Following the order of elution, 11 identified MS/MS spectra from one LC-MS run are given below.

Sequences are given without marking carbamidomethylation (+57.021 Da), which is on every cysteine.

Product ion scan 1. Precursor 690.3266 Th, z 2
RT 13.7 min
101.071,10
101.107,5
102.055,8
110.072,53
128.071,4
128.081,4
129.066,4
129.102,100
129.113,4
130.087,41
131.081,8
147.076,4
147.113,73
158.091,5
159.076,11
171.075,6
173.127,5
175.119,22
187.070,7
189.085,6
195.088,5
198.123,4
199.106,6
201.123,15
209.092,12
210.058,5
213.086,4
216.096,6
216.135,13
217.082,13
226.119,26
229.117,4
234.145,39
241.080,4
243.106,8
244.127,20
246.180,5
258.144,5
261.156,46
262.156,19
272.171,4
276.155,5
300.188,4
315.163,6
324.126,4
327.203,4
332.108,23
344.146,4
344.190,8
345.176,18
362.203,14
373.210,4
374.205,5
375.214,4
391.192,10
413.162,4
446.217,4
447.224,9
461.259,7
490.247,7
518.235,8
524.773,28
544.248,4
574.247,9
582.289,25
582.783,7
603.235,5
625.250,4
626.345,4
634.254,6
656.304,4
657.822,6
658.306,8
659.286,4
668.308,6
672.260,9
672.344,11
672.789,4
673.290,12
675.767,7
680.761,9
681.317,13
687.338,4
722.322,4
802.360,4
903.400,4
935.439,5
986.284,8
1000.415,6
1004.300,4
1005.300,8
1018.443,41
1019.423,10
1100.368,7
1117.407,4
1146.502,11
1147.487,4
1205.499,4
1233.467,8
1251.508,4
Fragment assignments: y1 +K 147.113, y2 +S 234.145, y3 +Q 362.203, y10(2+) 524.773, y11(2+) +D 582.289, b2 +TD 217.082, b3 +D 332.108, b10 1018.443, b11 +Q 1146.502, y1-H2O 129.102, y1-NH3 130.087, y2-H2O 216.135, y3-H2O 344.190, y3-NH3 345.176, a2 189.085, precursor-H2O(2+) 681.317, DDL internal 344.146, immonium Q 101.071, immonium K 101.107, immonium R 129.113
Peptide: TDDLGRGTSDQSK, 99%
Elemental formula: C53H90N18O25
Backbone bonds with an ion: 5 of 12
Observed mass: 1378.639 Da

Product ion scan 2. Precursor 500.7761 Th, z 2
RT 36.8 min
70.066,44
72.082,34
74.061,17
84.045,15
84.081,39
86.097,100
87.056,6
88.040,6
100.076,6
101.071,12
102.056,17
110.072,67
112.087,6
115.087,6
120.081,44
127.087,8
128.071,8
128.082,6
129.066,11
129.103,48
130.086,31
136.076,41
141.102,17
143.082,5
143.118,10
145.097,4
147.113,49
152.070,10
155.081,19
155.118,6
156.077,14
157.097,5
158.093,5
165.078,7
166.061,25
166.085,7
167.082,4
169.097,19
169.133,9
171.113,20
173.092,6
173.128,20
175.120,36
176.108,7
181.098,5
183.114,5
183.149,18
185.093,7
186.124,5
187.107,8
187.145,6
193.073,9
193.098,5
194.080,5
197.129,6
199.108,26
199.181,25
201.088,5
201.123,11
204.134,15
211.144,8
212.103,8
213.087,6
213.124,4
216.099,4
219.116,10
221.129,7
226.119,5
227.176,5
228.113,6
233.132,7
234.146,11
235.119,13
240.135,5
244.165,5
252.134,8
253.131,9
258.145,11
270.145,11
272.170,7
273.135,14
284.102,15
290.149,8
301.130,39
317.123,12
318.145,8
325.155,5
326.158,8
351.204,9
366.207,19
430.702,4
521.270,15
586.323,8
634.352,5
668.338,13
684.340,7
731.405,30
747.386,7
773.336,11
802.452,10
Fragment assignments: y1 +R 175.120, y5 521.270, y6 +I 634.352, y7 +P 731.405, y7(2+) 366.207, b2 +TP 199.108, b3 +A 270.145, y1-NH3 158.093, b2-H2O 181.098, b3-H2O 252.134, a1 74.061, a2 171.113, immonium P 70.066, immonium L/I 86.097, immonium R-NH3 112.087
Peptide: TPAPISSATR, 98%
Elemental formula: C42H73N13O15
Backbone bonds with an ion: 5 of 9
Observed mass: 999.538 Da

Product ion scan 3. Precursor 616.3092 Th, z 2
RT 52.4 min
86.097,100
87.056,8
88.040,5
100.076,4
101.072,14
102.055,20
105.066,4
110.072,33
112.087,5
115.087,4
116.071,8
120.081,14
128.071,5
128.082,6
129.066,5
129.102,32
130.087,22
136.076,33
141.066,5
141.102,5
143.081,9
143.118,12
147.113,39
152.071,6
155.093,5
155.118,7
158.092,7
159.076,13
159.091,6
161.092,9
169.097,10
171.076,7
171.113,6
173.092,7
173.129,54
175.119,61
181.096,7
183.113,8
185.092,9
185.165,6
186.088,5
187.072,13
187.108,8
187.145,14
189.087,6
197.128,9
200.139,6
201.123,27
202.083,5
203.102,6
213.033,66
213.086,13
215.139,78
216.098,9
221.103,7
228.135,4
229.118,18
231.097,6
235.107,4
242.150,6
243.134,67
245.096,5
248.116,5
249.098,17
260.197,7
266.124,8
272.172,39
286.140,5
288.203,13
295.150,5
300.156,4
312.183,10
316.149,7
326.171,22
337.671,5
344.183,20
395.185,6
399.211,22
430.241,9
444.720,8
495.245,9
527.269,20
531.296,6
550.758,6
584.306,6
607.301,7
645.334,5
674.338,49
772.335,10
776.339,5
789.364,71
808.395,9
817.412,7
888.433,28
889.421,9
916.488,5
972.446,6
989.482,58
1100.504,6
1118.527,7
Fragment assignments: y1 +R 175.119, y3 +SH 399.211, y4 +Q 527.269, y5 +F 674.338, y5(2+) 337.671, y6 +D 789.364, y6(2+) 395.185, y7 +V 888.433, y7(2+) 444.720, y8 +T 989.482, y8(2+) 495.245, y9 +E 1118.527, b2 +LE 243.134, b3 +T 344.183, y1-NH3 158.092, y2-NH3 295.150, y6-NH3 772.335, y8-NH3 972.446, y9-H2O 1100.504, y9-H2O(2+) 550.758, b3-H2O 326.171, a2 215.139, precursor-H2O(2+) 607.301, TV-CO internal 173.129, TV-H2O internal 183.113, TV internal 201.123, ET-CO internal 203.102, ET-H2O internal 213.086, QS internal 216.098, ET internal 231.097, TVD internal 316.149, immonium L/I 86.097, immonium D 88.040, immonium Q 101.072, immonium E 102.055, immonium H 110.072, immonium R-NH3 112.087, immonium F 120.081
Peptide: LETVDFQSHR, 99%
Elemental formula: C53H82N16O18
Backbone bonds with an ion: 8 of 9
Observed mass: 1230.604 Da

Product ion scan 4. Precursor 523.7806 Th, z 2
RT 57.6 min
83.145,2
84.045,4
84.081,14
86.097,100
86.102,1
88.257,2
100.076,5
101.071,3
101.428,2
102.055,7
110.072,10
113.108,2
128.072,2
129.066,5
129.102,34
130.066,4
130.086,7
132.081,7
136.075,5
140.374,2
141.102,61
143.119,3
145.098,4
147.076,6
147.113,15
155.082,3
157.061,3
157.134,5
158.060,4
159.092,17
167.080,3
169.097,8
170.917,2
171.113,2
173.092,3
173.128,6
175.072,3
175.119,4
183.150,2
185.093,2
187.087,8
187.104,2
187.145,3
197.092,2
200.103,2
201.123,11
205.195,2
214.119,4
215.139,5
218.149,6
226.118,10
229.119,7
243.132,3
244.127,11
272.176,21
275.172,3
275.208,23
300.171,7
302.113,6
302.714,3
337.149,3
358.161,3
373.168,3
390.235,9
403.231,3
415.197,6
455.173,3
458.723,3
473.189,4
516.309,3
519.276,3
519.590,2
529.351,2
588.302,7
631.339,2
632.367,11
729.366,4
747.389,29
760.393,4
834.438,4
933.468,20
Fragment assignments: y1 +K 147.113, y2 +K 275.208, y3 +D 390.235, y4 +E 519.276, y5 +L 632.367, y6 +D 747.389, y7 +W 933.468, b2 +IW 300.171, b3 +D 415.197, y1-H2O 129.102, y1-NH3 130.086, y7-NH3(2+) 458.723, a2 272.176, DL-CO internal 201.123, LE-CO internal 215.139, DL internal 229.119, LE internal 243.132, DK internal 244.127, WD internal 302.113, DLE internal 358.161, DLED internal 473.189, immonium E-H2O 84.045, immonium K-NH3 84.081, immonium L/I 86.097, immonium E 102.055, immonium W 159.092
Peptide: IWDLEDKK, 90% / LWDLEDKK, 5%
Mass alone cannot separate the I and L versions.
Elemental formula: C48H75N11O15
Backbone bonds with an ion: 7 of 7
Observed mass: 1045.547 Da

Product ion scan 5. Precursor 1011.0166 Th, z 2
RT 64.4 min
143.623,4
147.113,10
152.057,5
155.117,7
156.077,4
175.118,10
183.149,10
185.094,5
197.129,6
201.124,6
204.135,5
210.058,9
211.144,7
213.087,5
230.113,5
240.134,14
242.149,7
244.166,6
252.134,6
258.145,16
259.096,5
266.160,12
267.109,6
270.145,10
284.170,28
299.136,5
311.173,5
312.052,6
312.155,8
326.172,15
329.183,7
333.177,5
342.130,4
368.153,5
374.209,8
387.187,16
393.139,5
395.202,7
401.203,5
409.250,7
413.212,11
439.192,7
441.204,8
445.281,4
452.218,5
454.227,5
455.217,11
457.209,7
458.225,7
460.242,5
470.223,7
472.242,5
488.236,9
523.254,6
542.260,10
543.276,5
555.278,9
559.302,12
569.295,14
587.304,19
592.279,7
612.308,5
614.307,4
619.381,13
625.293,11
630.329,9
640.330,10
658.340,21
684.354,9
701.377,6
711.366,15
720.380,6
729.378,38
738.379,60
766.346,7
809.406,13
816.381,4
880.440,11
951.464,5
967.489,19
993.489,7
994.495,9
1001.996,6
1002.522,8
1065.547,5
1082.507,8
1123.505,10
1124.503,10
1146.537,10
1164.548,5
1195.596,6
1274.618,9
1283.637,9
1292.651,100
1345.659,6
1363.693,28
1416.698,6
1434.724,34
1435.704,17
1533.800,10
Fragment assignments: y1 +K 147.113, y2 +H 284.170, y3 +E 413.212, y4 +E 542.260, y6 +PV 738.379, y7 +A 809.406, y8 +A 880.440, y9 +S 967.489, y10 +D 1082.507, y11 +L 1195.596, y12 +P 1292.651, y13 +A 1363.693, y14 +A 1434.724, y15 +V 1533.800, b2 +KE 258.145, b3 +E 387.187, b4 +T 488.236, b5 +V 587.304, b6 +A 658.340, b7 +A 729.378, b13 1283.637, y2-H2O 266.160, y3-H2O 395.202, y13-H2O 1345.659, y14-H2O 1416.698, b2-H2O 240.134, b4-H2O 470.223, b5-H2O 569.295, b6-H2O 640.330, b7-H2O 711.366, a4 460.242, precursor-H2O(2+) 1001.996, PL-CO internal 183.149, PV internal 197.129, TV internal 201.124, PL internal 211.144, SAA internal 230.113, VAA internal 242.149, EH internal 267.109, PLD internal 326.172, ETVA internal 401.203, PVEE internal 455.217, PLDSAA internal 555.278
Peptide: KEETVAAPLDSAAPVEEHK, 99%
Elemental formula: C87H141N23O32
Backbone bonds with an ion: 16 of 18
Observed mass: 2020.019 Da

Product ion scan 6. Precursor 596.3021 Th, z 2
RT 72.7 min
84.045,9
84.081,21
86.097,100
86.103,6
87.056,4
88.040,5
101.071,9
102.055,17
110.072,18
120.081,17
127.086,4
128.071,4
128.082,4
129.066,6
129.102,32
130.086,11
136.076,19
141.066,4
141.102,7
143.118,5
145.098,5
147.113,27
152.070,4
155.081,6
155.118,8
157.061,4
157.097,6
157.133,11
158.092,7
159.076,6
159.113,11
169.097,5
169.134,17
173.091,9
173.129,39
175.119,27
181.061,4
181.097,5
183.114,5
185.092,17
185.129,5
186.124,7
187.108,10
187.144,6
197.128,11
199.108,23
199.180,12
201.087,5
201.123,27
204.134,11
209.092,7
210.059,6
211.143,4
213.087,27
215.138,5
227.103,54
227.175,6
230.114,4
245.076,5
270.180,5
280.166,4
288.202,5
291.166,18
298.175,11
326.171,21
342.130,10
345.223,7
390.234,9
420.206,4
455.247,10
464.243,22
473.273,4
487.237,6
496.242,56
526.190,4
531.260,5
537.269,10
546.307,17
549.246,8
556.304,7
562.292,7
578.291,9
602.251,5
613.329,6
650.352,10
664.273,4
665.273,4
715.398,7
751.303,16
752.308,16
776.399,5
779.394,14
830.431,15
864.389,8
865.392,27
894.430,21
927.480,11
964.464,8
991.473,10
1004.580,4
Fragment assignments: y1 +K 147.113, y2 +G 204.134, y3 +S 291.166, y4 +V 390.234, y5 +M(ox) 537.269, y6 +L 650.352, y7 +E 779.394, y8 +D 894.430, y9 +P 991.473, y9(2+) 496.242, b2 +LS 201.123, b3 +P 298.175, y1-H2O 129.102, y1-NH3 130.086, y2-H2O 186.124, y2-NH3 187.108, y5-CH4SO 473.273, y7-CH4SO 715.398, y9-CH4SO 927.480, y9-CH4SO(2+) 464.243, y9-H2O(2+) 487.237, b2-H2O 183.114, b3-H2O 280.166, a2 173.129, a3 270.180, PDE internal 342.130, PDELM(ox) internal 602.251, immonium E-H2O 84.045, immonium K-NH3 84.081, immonium L/I 86.097, immonium D 88.040, immonium E 102.055
Peptide: LSPDELM(ox)VSGK, 99%
Elemental formula: C50H86N12O19S
Backbone bonds with an ion: 9 of 10
Observed mass: 1190.590 Da

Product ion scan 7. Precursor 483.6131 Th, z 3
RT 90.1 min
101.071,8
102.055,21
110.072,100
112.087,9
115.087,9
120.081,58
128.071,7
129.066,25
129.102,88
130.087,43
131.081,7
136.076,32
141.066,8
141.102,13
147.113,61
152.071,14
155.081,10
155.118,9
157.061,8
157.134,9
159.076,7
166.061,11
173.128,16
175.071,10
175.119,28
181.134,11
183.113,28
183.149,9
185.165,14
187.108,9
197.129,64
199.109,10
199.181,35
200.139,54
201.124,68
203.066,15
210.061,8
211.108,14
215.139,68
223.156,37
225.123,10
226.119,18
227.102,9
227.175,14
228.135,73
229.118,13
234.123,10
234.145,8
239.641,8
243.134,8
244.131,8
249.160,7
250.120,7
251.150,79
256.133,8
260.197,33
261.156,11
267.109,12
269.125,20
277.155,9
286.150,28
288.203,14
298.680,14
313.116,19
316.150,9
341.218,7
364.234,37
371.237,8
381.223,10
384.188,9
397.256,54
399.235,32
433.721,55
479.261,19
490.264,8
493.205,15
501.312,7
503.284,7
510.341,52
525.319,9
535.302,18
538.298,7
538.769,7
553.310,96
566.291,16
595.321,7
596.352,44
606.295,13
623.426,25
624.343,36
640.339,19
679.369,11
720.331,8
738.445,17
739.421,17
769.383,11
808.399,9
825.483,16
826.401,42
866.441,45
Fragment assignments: y1 +K 147.113, y2 +I 260.197, y3 +H 397.256, y4 +I 510.341, y5 +I 623.426, y6 +D 738.445, y7 +S 825.483, b2 +ER 286.150, b3 +L 399.235, b5 +PG 553.310, b5(2+) 277.155, b6 +A 624.343, b8 +SD 826.401, b11(2+) +IIH 595.321, y1-H2O 129.102, y1-NH3 130.087, b2-NH3 269.125, b3-H2O 381.223, b4-NH3 479.261, b4-H2O(2+) 239.641, b5-H2O 535.302, b8-H2O 808.399, a1 102.055, a3 371.237, a6 596.352, PGA internal 226.119, SDI internal 316.150, IIH internal 364.234, immonium H 110.072, immonium R-NH3 112.087
Peptide: ERLPGASDIIHIK, 99%
Elemental formula: C64H109N19O19
Backbone bonds with an ion: 10 of 12
Observed mass: 1447.817 Da

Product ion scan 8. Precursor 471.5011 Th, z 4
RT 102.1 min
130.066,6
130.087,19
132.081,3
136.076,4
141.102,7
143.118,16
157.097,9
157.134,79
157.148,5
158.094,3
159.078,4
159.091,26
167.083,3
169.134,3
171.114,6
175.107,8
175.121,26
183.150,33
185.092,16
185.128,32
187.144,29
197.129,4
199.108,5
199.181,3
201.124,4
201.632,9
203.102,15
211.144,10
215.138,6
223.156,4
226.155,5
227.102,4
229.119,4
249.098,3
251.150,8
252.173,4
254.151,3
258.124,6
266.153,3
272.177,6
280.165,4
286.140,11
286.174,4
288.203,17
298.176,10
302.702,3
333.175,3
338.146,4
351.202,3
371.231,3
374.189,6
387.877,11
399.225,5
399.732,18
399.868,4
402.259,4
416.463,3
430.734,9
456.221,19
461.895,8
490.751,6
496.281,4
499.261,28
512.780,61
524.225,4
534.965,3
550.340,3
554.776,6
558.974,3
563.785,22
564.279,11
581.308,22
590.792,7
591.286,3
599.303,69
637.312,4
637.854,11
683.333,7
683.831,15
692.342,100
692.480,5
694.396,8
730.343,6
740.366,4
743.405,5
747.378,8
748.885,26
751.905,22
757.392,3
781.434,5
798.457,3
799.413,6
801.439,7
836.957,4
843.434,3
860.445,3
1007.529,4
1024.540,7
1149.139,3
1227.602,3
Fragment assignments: y1 +R 175.121, y3 +AR 402.259, y3(2+) 201.632, y4(2+) +E 266.153, y6 +SE 747.378, y6(2+) 374.189, y7 +L 860.445, y7(2+) 430.734, y8(2+) +H 499.261, y8(3+) 333.175, y9(2+) +E 563.785, y10(2+) +A 599.303, y10(3+) 399.868, y11(2+) +W 692.342, y11(3+) 461.895, y12(2+) +I 748.885, y13(2+) +T 799.413, b2 +AL 185.128, b3 +T 286.174, y1-NH3 158.094, y6-NH3 730.343, y7-NH3 843.434, y8-NH3(2+) 490.751, y9-H2O(2+) 554.776, y10-NH3(2+) 590.792, y11-H2O(2+) 683.333, y11-NH3(2+) 683.831, y12-NH3(2+) 740.366, a2 157.134, TT-CO internal 175.107, TT-H2O internal 185.092, LT-CO internal 187.144, LT-H2O internal 197.129, LS internal 201.124, TT internal 203.102, LT internal 215.138, HL-CO internal 223.156, HL internal 251.150, WA internal 258.124, AEH internal 338.146, WAEH internal 524.225, immonium W 159.091
Peptide: ALTTIWAEHLSEEARR, 99%
Elemental formula: C82H131N25O26
Backbone bonds with an ion: 12 of 15
Observed mass: 1881.975 Da

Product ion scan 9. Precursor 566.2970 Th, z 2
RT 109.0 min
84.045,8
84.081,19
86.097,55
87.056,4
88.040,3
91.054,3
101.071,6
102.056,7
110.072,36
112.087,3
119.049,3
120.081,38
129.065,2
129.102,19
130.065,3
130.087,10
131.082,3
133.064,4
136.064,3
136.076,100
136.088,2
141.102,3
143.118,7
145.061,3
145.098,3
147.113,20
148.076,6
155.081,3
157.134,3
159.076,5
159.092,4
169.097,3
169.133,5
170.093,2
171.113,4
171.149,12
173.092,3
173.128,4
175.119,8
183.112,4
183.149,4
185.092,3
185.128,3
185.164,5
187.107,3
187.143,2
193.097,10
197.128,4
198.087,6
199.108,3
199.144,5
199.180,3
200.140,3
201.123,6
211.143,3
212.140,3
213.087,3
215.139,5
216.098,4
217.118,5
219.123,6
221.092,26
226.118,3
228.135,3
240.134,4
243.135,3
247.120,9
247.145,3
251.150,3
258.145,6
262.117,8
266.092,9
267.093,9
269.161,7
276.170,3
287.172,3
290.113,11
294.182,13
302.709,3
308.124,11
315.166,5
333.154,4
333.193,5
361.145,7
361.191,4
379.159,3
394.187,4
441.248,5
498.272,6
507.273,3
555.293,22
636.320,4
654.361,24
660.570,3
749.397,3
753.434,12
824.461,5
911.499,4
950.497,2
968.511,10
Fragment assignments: y1 +K 147.113, y2 +F 294.182, y3 +F 441.248, y4 +G 498.272, y5 +G 555.293, y6 +V 654.361, y7 +V 753.434, y8 +A 824.461, y9 +S 911.499, y10 +G 968.511, b2 +YG 221.092, b3 +S 308.124, b4 +A 379.159, y1-H2O 129.102, y1-NH3 130.087, y2-H2O 276.170, b3-H2O 290.113, a2 193.097, SA-CO internal 131.082, AV-CO internal 143.118, GS internal 145.061, SA internal 159.076, AV internal 171.113, VV-CO internal 171.149, GSA-H2O internal 198.087, VV internal 199.144, GSA internal 216.098, SAV-H2O internal 240.134, SAV internal 258.145, GGF internal 262.117, GSAV internal 315.166, immonium K-NH3 84.081, immonium F 120.081, immonium Y 136.076
Peptide: YGSAVVGGFFK, 99%
Elemental formula: C55H78N12O14
Backbone bonds with an ion: 10 of 10
Observed mass: 1130.579 Da

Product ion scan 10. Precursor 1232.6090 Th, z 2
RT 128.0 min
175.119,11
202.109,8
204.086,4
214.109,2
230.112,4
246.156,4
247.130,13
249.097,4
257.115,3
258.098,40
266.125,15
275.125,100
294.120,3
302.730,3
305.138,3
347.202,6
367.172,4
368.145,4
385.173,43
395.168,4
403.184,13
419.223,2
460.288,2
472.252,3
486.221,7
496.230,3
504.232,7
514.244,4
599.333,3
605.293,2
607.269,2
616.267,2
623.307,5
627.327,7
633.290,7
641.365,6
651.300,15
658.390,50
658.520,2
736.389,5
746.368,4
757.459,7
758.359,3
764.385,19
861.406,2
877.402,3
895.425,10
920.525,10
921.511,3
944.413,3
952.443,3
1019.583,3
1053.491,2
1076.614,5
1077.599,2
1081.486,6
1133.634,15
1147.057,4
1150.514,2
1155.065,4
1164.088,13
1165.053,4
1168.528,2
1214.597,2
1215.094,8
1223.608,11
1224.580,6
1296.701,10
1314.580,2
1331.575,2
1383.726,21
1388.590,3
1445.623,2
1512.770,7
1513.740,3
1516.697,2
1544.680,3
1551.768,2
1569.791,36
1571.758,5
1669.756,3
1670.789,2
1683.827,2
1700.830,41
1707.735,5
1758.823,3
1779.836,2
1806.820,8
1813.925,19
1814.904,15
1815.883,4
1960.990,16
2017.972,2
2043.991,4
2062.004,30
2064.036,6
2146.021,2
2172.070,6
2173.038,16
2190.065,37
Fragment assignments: y1 +R 175.119, y2 +A 246.156, y3 +T 347.202, y4 +L 460.288, y6 +PT 658.390, y7 +V 757.459, y8 +Y 920.525, y9 +V 1019.583, y10 +G 1076.614, y11 +G 1133.634, y12 +Y 1296.701, y13 +S 1383.726, y14 +E 1512.770, y15 +G 1569.791, y16 +M 1700.830, y17 +I 1813.925, y18 +F 1960.990, y19 +T 2062.004, y20 +Q 2190.065, y21(2+) +H 1164.088, b2 +HH 275.125, b3 +Q 403.184, b4 +T 504.232, b5 +F 651.300, b6 +I 764.385, b7 +M 895.425, b8 +G 952.443, b9 +E 1081.486, b10 +S 1168.528, b11 +Y 1331.575, b12 +G 1388.590, b13 +G 1445.623, b14 +V 1544.680, b15 +Y 1707.735, b16 +V 1806.820, y6-NH3 641.365, y15-H2O 1551.768, y16-NH3 1683.827, y19-H2O 2043.991, y20-H2O 2172.070, y20-NH3 2173.038, y21-H2O(2+) 1155.065, b2-H2O 257.115, b3-H2O 385.173, b4-H2O 486.221, b5-H2O 633.290, b6-H2O 746.368, b7-H2O 877.402, b10-H2O 1150.514, b11-NH3 1314.580, a2 247.130, a5 623.307, a6 736.389, a9 1053.491, a14 1516.697, precursor-H2O(2+) 1223.608, QT internal 230.112, HQ internal 266.125, HQT internal 367.172, HQTF internal 514.244
Peptide: HHQTFIMGESYGGVYVPTLTAR, 99%
Elemental formula: C111H166N30O32S
Backbone bonds with an ion: 20 of 21
Observed mass: 2463.203 Da

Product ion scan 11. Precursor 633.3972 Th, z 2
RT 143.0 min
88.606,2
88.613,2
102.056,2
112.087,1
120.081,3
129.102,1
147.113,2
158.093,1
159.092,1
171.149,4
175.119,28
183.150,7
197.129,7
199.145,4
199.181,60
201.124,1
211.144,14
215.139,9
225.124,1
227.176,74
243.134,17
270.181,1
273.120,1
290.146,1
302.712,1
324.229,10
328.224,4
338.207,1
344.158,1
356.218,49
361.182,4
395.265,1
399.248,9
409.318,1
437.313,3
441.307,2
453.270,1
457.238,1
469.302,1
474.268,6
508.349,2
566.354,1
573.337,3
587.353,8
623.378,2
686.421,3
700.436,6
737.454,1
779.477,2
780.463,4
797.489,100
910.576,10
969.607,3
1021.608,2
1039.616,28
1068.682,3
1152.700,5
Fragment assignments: y1 +R 175.119, y2 +D 290.146, y3 +A 361.182, y4 +L 474.268, y5 +I 587.353, y6 +L 700.436, y7 +P 797.489, y7(2+) 399.248, y8 +I 910.576, y9 +E 1039.616, y10 +L 1152.700, b2 +IL 227.176, b3 +E 356.218, b4 +I 469.302, b5 +P 566.354, y1-NH3 158.093, y2-NH3 273.120, y3-NH3 344.158, y4-NH3 457.238, y7-H2O 779.477, y7-NH3 780.463, y9-H2O 1021.608, b3-H2O 338.207, a2 199.181, a3 328.224, a4 441.307, IP-CO internal 183.150, IP internal 211.144, LE-CO internal 215.139, LE-H2O internal 225.124, LE internal 243.134, IPL internal 324.229, IPLI internal 437.313, LEIP internal 453.270, PLILA internal 508.349, PLILAD internal 623.378, immonium E 102.056, immonium R-NH3 112.087
Peptide: ILEIPLILADR, 99%
Elemental formula: C59H104N14O16
Backbone bonds with an ion: 10 of 10
Observed mass: 1264.780 Da

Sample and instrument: The study's record names Caenorhabditis elegans and Homo sapiens. Digestion enzyme: trypsin. Instrument and fragmentation method: Q Exactive HF, HCD.